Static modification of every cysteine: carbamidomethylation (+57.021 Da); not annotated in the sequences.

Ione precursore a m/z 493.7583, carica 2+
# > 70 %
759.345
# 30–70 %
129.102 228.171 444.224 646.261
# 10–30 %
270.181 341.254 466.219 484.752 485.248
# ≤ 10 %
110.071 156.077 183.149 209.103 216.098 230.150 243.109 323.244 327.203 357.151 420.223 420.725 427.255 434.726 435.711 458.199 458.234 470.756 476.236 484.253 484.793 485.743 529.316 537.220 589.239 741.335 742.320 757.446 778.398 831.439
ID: VKLGMTNSH, probability 99%
Modified residues: none
Explained intensity: 66%
Cleavages seen: 8 of 8
Residues whose order the peaks leave open: none
Peak labels: 156.077 y1, 243.109 y2, 357.151 y3, 458.199 y4, 589.239 y5, 646.261 y6, 759.345 y7, 444.224 y8^2, 228.171 b2, 341.254 b3, 529.316 b5, 831.439 b8, 741.335 y7-18, 742.320 y7-17, 435.711 y8-17^2, 323.244 b3-18, 484.752 p-18^2, 485.248 p-17^2, 216.098 TN internal, 110.071 immonium H

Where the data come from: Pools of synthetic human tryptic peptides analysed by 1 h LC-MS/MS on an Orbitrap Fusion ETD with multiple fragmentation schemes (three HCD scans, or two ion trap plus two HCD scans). Recorded for this sample: run type: standard. Which fragmentation method? HCD. These are synthetic peptides, not a digest.